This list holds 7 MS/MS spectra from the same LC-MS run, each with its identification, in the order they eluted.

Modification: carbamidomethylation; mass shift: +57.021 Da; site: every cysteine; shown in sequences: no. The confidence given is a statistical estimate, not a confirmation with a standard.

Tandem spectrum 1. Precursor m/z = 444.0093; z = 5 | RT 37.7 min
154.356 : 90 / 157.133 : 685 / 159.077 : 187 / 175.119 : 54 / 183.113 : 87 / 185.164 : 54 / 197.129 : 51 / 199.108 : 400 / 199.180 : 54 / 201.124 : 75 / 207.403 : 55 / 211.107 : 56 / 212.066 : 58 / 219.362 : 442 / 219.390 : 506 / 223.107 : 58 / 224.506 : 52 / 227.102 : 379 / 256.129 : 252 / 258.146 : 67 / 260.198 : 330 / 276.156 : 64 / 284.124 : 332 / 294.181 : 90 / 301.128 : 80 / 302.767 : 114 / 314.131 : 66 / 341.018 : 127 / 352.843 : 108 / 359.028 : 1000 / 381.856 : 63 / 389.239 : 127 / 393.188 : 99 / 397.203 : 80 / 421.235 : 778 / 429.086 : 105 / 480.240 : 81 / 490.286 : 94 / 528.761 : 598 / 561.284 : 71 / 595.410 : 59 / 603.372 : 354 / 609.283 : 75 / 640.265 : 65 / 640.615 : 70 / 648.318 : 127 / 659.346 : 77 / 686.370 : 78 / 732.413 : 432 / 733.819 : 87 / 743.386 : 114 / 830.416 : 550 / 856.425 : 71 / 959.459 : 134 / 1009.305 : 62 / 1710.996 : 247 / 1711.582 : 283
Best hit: ALLNNSHYYHM[Oxidation]AHSGDLEK (90%)
Modified residues: oxidation on M11; Species: Drosophila melanogaster
Assigned peaks:
154.356 : 90 = ? / 157.133 : 685 = a2 / 159.077 : 187 = ? / 175.119 : 54 = ? / 183.113 : 87 = ? / 185.164 : 54 = ? / 197.129 : 51 = ? / 199.108 : 400 = ? / 199.180 : 54 = ? / 201.124 : 75 = ? / 207.403 : 55 = ? / 211.107 : 56 = ? / 212.066 : 58 = ? / 219.362 : 442 = ? / 219.390 : 506 = ? / 223.107 : 58 = ? / 224.506 : 52 = ? / 227.102 : 379 = ? / 256.129 : 252 = ? / 258.146 : 67 = y2-H2O / 260.198 : 330 = ? / 276.156 : 64 = y2 / 284.124 : 332 = ? / 294.181 : 90 = ? / 301.128 : 80 = ? / 302.767 : 114 = ? / 314.131 : 66 = ? / 341.018 : 127 = ? / 352.843 : 108 = ? / 359.028 : 1000 = ? / 381.856 : 63 = ? / 389.239 : 127 = y3 / 393.188 : 99 = y7++ / 397.203 : 80 = ? / 421.235 : 778 = ? / 429.086 : 105 = ? / 480.240 : 81 = ? / 490.286 : 94 = ? / 528.761 : 598 = ? / 561.284 : 71 = y5 / 595.410 : 59 = ? / 603.372 : 354 = ? / 609.283 : 75 = ? / 640.265 : 65 = y16+++ / 640.615 : 70 = ? / 648.318 : 127 = y6 / 659.346 : 77 = ? / 686.370 : 78 = ? / 732.413 : 432 = ? / 733.819 : 87 = y12++ / 743.386 : 114 = ? / 830.416 : 550 = ? / 856.425 : 71 = y8 / 959.459 : 134 = ? / 1009.305 : 62 = ? / 1710.996 : 247 = ? / 1711.582 : 283 = ?

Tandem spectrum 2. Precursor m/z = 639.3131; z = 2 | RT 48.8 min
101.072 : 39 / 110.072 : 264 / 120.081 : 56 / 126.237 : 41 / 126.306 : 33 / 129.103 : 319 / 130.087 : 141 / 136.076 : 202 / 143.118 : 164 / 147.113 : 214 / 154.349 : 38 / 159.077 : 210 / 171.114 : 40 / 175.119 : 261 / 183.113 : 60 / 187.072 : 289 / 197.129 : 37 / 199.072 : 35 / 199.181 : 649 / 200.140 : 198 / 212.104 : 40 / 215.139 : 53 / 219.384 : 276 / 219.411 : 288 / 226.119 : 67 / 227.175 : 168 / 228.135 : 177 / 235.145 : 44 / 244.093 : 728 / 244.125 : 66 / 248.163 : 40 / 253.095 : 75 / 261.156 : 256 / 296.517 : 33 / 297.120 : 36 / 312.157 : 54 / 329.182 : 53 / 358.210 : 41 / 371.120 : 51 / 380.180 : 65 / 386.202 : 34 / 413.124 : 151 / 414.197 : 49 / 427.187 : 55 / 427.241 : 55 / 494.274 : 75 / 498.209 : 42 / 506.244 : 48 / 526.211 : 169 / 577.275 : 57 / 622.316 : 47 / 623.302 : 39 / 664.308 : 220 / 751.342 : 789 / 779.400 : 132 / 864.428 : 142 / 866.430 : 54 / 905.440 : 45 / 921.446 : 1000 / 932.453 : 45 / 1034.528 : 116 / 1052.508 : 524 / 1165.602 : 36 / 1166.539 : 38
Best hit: DAGLGLSSAAMER (99%)
Modified residues: none
Assigned peaks:
101.072 : 39 = ? / 110.072 : 264 = ? / 120.081 : 56 = ? / 126.237 : 41 = ? / 126.306 : 33 = ? / 129.103 : 319 = ? / 130.087 : 141 = ? / 136.076 : 202 = ? / 143.118 : 164 = ? / 147.113 : 214 = ? / 154.349 : 38 = ? / 159.077 : 210 = a2 / 171.114 : 40 = ? / 175.119 : 261 = y1 / 183.113 : 60 = ? / 187.072 : 289 = b2 / 197.129 : 37 = ? / 199.072 : 35 = ? / 199.181 : 649 = ? / 200.140 : 198 = ? / 212.104 : 40 = ? / 215.139 : 53 = ? / 219.384 : 276 = ? / 219.411 : 288 = ? / 226.119 : 67 = ? / 227.175 : 168 = ? / 228.135 : 177 = int. GLG / 235.145 : 44 = ? / 244.093 : 728 = b3 / 244.125 : 66 = ? / 248.163 : 40 = ? / 253.095 : 75 = ? / 261.156 : 256 = ? / 296.517 : 33 = ? / 297.120 : 36 = ? / 312.157 : 54 = ? / 329.182 : 53 = ? / 358.210 : 41 = ? / 371.120 : 51 = ? / 380.180 : 65 = ? / 386.202 : 34 = a5 / 413.124 : 151 = ? / 414.197 : 49 = b5 / 427.187 : 55 = ? / 427.241 : 55 = ? / 494.274 : 75 = ? / 498.209 : 42 = ? / 506.244 : 48 = y4 / 526.211 : 169 = ? / 577.275 : 57 = y5 / 622.316 : 47 = ? / 623.302 : 39 = ? / 664.308 : 220 = y6 / 751.342 : 789 = y7 / 779.400 : 132 = ? / 864.428 : 142 = y8 / 866.430 : 54 = ? / 905.440 : 45 = ? / 921.446 : 1000 = y9 / 932.453 : 45 = ? / 1034.528 : 116 = y10 / 1052.508 : 524 = ? / 1165.602 : 36 = ? / 1166.539 : 38 = ?

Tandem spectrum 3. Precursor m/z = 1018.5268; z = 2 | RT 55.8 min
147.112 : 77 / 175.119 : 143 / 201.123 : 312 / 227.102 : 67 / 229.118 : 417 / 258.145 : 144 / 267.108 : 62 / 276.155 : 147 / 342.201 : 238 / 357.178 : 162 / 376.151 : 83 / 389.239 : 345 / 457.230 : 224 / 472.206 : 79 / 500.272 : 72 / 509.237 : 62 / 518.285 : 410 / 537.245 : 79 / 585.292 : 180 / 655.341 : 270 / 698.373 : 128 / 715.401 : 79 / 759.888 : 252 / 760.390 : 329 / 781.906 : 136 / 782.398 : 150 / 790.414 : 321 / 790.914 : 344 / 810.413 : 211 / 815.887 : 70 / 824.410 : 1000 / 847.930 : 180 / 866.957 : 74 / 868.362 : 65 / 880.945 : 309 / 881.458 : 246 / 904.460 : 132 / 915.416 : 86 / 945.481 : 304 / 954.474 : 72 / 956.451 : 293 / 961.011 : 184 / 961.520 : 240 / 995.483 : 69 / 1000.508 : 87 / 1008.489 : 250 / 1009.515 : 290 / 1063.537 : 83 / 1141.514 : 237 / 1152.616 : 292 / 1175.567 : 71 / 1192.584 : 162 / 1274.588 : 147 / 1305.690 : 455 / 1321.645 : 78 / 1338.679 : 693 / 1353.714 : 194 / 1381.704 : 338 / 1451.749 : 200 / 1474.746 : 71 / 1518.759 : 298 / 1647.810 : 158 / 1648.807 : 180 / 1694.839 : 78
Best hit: DLLDQIGEGGRNIHEIEK (99%)
Modified residues: none
Assigned peaks:
147.112 : 77 = y1 / 175.119 : 143 = ? / 201.123 : 312 = a2 / 227.102 : 67 = ? / 229.118 : 417 = b2 / 258.145 : 144 = y2-H2O / 267.108 : 62 = int. HE / 276.155 : 147 = y2 / 342.201 : 238 = b3 / 357.178 : 162 = int. LDQ / 376.151 : 83 = ? / 389.239 : 345 = y3 / 457.230 : 224 = b4 / 472.206 : 79 = ? / 500.272 : 72 = y4-H2O / 509.237 : 62 = int. HEIE / 518.285 : 410 = y4 / 537.245 : 79 = ? / 585.292 : 180 = b5 / 655.341 : 270 = y5 / 698.373 : 128 = b6 / 715.401 : 79 = ? / 759.888 : 252 = b14++ / 760.390 : 329 = b14++ iso1 / 781.906 : 136 = y14-NH3++ / 782.398 : 150 = ? / 790.414 : 321 = y14++ / 790.914 : 344 = y14++ iso1 / 810.413 : 211 = ? / 815.887 : 70 = b15-NH3++ / 824.410 : 1000 = b15++ / 847.930 : 180 = y15++ / 866.957 : 74 = ? / 868.362 : 65 = ? / 880.945 : 309 = b16++ / 881.458 : 246 = ? / 904.460 : 132 = y16++ / 915.416 : 86 = ? / 945.481 : 304 = b17++ / 954.474 : 72 = ? / 956.451 : 293 = ? / 961.011 : 184 = y17++ / 961.520 : 240 = y17++ iso1 / 995.483 : 69 = ? / 1000.508 : 87 = ? / 1008.489 : 250 = ? / 1009.515 : 290 = p-H2O++ / 1063.537 : 83 = ? / 1141.514 : 237 = ? / 1152.616 : 292 = y10 / 1175.567 : 71 = ? / 1192.584 : 162 = ? / 1274.588 : 147 = ? / 1305.690 : 455 = ? / 1321.645 : 78 = y12-NH3 / 1338.679 : 693 = y12 / 1353.714 : 194 = a13 / 1381.704 : 338 = b13 / 1451.749 : 200 = y13 / 1474.746 : 71 = ? / 1518.759 : 298 = b14 / 1647.810 : 158 = b15 / 1648.807 : 180 = b15 iso1 / 1694.839 : 78 = y15

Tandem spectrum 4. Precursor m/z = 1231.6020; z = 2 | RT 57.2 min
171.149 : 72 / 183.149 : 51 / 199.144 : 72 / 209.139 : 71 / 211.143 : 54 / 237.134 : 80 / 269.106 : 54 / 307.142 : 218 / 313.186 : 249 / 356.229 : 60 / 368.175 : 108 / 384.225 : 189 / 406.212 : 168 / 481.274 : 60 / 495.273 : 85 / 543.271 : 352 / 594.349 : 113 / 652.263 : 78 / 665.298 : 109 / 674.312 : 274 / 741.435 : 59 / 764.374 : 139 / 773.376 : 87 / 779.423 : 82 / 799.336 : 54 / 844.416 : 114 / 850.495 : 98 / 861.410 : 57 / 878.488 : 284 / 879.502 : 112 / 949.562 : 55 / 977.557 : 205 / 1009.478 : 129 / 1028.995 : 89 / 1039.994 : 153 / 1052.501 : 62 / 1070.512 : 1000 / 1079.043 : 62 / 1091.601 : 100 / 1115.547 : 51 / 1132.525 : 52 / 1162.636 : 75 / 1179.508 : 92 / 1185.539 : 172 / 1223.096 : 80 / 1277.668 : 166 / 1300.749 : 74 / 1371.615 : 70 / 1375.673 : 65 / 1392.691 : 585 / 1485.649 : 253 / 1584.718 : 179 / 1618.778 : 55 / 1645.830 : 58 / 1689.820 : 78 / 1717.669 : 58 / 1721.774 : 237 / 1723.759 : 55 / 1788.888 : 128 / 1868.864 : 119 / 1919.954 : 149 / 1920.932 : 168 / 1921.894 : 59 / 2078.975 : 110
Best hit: VVNAPIFHVNADDPEAVMHVCK (99%)
Modified residues: only the fixed ones; Species: Drosophila melanogaster
Assigned peaks:
171.149 : 72 = a2 / 183.149 : 51 = int. PI-CO / 199.144 : 72 = b2 / 209.139 : 71 = int. HV-CO / 211.143 : 54 = int. PI / 237.134 : 80 = int. HV / 269.106 : 54 = int. MH / 307.142 : 218 = y2 / 313.186 : 249 = b3 / 356.229 : 60 = a4 / 368.175 : 108 = int. VMH / 384.225 : 189 = b4 / 406.212 : 168 = y3 / 481.274 : 60 = b5 / 495.273 : 85 = int. PIFH / 543.271 : 352 = y4 / 594.349 : 113 = ? / 652.263 : 78 = ? / 665.298 : 109 = ? / 674.312 : 274 = y5 / 741.435 : 59 = b7 / 764.374 : 139 = ? / 773.376 : 87 = y6 / 779.423 : 82 = ? / 799.336 : 54 = ? / 844.416 : 114 = y7 / 850.495 : 98 = a8 / 861.410 : 57 = ? / 878.488 : 284 = b8 / 879.502 : 112 = ? / 949.562 : 55 = a9 / 977.557 : 205 = b9 / 1009.478 : 129 = ? / 1028.995 : 89 = b19++ / 1039.994 : 153 = y18++ / 1052.501 : 62 = y9-H2O / 1070.512 : 1000 = y9 / 1079.043 : 62 = ? / 1091.601 : 100 = b10 / 1115.547 : 51 = ? / 1132.525 : 52 = y20++ / 1162.636 : 75 = b11 / 1179.508 : 92 = ? / 1185.539 : 172 = y10 / 1223.096 : 80 = p-NH3++ / 1277.668 : 166 = b12 / 1300.749 : 74 = ? / 1371.615 : 70 = y12 / 1375.673 : 65 = b13-NH3 / 1392.691 : 585 = b13 / 1485.649 : 253 = y13 / 1584.718 : 179 = y14 / 1618.778 : 55 = b15 / 1645.830 : 58 = ? / 1689.820 : 78 = b16 / 1717.669 : 58 = ? / 1721.774 : 237 = y15 / 1723.759 : 55 = ? / 1788.888 : 128 = b17 / 1868.864 : 119 = y16 / 1919.954 : 149 = b18 / 1920.932 : 168 = ? / 1921.894 : 59 = ? / 2078.975 : 110 = y18

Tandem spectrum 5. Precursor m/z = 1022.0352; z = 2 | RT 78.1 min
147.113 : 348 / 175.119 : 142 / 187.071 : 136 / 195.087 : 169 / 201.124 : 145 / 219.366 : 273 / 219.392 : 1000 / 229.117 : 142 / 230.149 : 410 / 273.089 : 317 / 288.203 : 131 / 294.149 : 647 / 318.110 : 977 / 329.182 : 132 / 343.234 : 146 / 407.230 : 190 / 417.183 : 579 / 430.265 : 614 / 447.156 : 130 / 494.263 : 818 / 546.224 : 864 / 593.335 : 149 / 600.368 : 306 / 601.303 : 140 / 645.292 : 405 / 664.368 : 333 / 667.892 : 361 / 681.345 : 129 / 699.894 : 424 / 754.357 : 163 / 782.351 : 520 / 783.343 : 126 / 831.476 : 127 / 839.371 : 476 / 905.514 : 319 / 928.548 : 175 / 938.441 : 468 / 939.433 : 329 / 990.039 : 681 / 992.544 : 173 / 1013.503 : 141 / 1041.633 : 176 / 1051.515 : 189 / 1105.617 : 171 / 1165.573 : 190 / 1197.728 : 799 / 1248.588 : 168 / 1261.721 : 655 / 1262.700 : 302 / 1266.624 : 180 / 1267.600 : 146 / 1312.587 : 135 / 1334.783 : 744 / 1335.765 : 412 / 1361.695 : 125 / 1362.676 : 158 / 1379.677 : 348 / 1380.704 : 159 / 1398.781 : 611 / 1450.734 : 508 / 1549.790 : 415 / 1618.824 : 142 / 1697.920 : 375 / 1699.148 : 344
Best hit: DAMVEVHGVLNTIAVSLM[Oxidation]K (99%)
Modified residues: oxidation on M18
Assigned peaks:
147.113 : 348 = y1 / 175.119 : 142 = ? / 187.071 : 136 = b2 / 195.087 : 169 = int. HG / 201.124 : 145 = int. SL / 219.366 : 273 = ? / 219.392 : 1000 = ? / 229.117 : 142 = int. VE / 230.149 : 410 = y2-CH4SO / 273.089 : 317 = ? / 288.203 : 131 = ? / 294.149 : 647 = y2 / 318.110 : 977 = b3 / 329.182 : 132 = int. LNT / 343.234 : 146 = y3-CH4SO / 407.230 : 190 = y3 / 417.183 : 579 = b4 / 430.265 : 614 = y4-CH4SO / 447.156 : 130 = ? / 494.263 : 818 = y4 / 546.224 : 864 = b5 / 593.335 : 149 = y5 / 600.368 : 306 = y6-CH4SO / 601.303 : 140 = ? / 645.292 : 405 = b6 / 664.368 : 333 = y6 / 667.892 : 361 = y13-CH4SO++ / 681.345 : 129 = b13-H2O++ / 699.894 : 424 = y13++ / 754.357 : 163 = a7 / 782.351 : 520 = b7 / 783.343 : 126 = ? / 831.476 : 127 = ? / 839.371 : 476 = b8 / 905.514 : 319 = ? / 928.548 : 175 = y9-CH4SO / 938.441 : 468 = b9 / 939.433 : 329 = ? / 990.039 : 681 = p-CH4SO++ / 992.544 : 173 = y9 / 1013.503 : 141 = ? / 1041.633 : 176 = y10-CH4SO / 1051.515 : 189 = b10 / 1105.617 : 171 = y10 / 1165.573 : 190 = b11 / 1197.728 : 799 = y12-CH4SO / 1248.588 : 168 = b12-H2O / 1261.721 : 655 = y12 / 1262.700 : 302 = ? / 1266.624 : 180 = b12 / 1267.600 : 146 = ? / 1312.587 : 135 = ? / 1334.783 : 744 = y13-CH4SO / 1335.765 : 412 = ? / 1361.695 : 125 = b13-H2O / 1362.676 : 158 = b13-NH3 / 1379.677 : 348 = b13 / 1380.704 : 159 = ? / 1398.781 : 611 = y13 / 1450.734 : 508 = b14 / 1549.790 : 415 = b15 / 1618.824 : 142 = b16-H2O / 1697.920 : 375 = ? / 1699.148 : 344 = ?

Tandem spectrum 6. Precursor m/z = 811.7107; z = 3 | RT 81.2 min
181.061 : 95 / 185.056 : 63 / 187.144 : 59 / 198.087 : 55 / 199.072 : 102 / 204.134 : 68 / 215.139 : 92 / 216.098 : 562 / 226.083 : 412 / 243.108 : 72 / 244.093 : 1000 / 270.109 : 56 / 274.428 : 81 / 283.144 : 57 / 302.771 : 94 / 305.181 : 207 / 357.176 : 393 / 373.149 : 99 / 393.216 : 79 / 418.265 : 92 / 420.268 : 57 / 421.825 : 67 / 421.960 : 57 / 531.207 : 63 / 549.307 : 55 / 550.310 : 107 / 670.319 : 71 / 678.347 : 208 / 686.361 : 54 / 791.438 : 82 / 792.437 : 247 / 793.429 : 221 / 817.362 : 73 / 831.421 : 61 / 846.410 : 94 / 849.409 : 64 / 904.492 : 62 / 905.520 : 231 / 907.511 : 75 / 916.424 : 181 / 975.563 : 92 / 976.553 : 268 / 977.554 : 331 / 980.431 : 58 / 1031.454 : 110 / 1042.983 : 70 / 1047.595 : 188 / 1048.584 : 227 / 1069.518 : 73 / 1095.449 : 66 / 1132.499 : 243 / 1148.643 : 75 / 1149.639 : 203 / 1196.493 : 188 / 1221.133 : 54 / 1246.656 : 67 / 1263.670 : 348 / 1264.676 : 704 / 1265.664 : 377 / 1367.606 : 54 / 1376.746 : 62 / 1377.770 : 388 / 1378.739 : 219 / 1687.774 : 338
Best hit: LTWADVYFAGITDYM[Oxidation]NYM[Oxidation]VK (90%)
Modified residues: oxidation on M15 and oxidation on M18; Species: Drosophila melanogaster
Assigned peaks:
181.061 : 95 = ? / 185.056 : 63 = ? / 187.144 : 59 = a2 / 198.087 : 55 = ? / 199.072 : 102 = ? / 204.134 : 68 = ? / 215.139 : 92 = b2 / 216.098 : 562 = ? / 226.083 : 412 = ? / 243.108 : 72 = ? / 244.093 : 1000 = ? / 270.109 : 56 = ? / 274.428 : 81 = ? / 283.144 : 57 = ? / 302.771 : 94 = ? / 305.181 : 207 = ? / 357.176 : 393 = ? / 373.149 : 99 = ? / 393.216 : 79 = y3 / 418.265 : 92 = ? / 420.268 : 57 = ? / 421.825 : 67 = ? / 421.960 : 57 = ? / 531.207 : 63 = ? / 549.307 : 55 = ? / 550.310 : 107 = ? / 670.319 : 71 = y5 / 678.347 : 208 = ? / 686.361 : 54 = b6 / 791.438 : 82 = ? / 792.437 : 247 = ? / 793.429 : 221 = ? / 817.362 : 73 = y6 / 831.421 : 61 = ? / 846.410 : 94 = ? / 849.409 : 64 = b7 / 904.492 : 62 = ? / 905.520 : 231 = ? / 907.511 : 75 = ? / 916.424 : 181 = y7-CH4SO / 975.563 : 92 = ? / 976.553 : 268 = ? / 977.554 : 331 = ? / 980.431 : 58 = y7 / 1031.454 : 110 = y8-CH4SO / 1042.983 : 70 = ? / 1047.595 : 188 = ? / 1048.584 : 227 = ? / 1069.518 : 73 = ? / 1095.449 : 66 = y8 / 1132.499 : 243 = y9-CH4SO / 1148.643 : 75 = ? / 1149.639 : 203 = ? / 1196.493 : 188 = y9 / 1221.133 : 54 = ? / 1246.656 : 67 = ? / 1263.670 : 348 = ? / 1264.676 : 704 = ? / 1265.664 : 377 = ? / 1367.606 : 54 = ? / 1376.746 : 62 = ? / 1377.770 : 388 = ? / 1378.739 : 219 = ? / 1687.774 : 338 = ?

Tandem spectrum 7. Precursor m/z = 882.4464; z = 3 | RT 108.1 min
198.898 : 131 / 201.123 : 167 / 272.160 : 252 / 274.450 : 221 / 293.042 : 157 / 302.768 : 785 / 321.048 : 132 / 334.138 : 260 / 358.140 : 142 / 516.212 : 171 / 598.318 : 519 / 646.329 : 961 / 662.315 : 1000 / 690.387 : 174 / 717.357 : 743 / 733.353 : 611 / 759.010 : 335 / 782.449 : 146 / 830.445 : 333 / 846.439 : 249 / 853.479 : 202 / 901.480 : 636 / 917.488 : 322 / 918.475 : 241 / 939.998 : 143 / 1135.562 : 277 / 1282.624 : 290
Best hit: TGLYLAASASAEFFADIALAPM[Oxidation]EAAK (90%)
Modified residues: oxidation on M22; Species: Drosophila melanogaster
Assigned peaks:
198.898 : 131 = ? / 201.123 : 167 = y2-NH3 / 272.160 : 252 = b3 / 274.450 : 221 = ? / 293.042 : 157 = ? / 302.768 : 785 = ? / 321.048 : 132 = ? / 334.138 : 260 = int. FAD / 358.140 : 142 = ? / 516.212 : 171 = int. PM[Oxidation]EAA / 598.318 : 519 = y6-CH4SO / 646.329 : 961 = ? / 662.315 : 1000 = y6 / 690.387 : 174 = b7 / 717.357 : 743 = ? / 733.353 : 611 = y7 / 759.010 : 335 = ? / 782.449 : 146 = ? / 830.445 : 333 = b9-H2O / 846.439 : 249 = y8 / 853.479 : 202 = y9-CH4SO / 901.480 : 636 = ? / 917.488 : 322 = ? / 918.475 : 241 = ? / 939.998 : 143 = ? / 1135.562 : 277 = b12 / 1282.624 : 290 = b13

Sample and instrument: The sample was sourced from Drosophila melanogaster. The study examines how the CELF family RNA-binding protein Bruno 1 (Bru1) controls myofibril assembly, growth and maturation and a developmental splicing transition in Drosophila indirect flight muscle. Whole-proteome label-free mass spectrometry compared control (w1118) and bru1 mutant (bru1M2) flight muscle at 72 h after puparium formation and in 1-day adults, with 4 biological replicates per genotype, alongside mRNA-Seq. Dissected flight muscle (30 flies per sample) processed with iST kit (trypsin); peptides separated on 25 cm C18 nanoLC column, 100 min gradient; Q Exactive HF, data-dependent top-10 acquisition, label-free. The sample: material: flight muscle. Proteins were cut into peptides with trypsin. For these measurements the instrument was Q Exactive HF and fragmentation was done by HCD.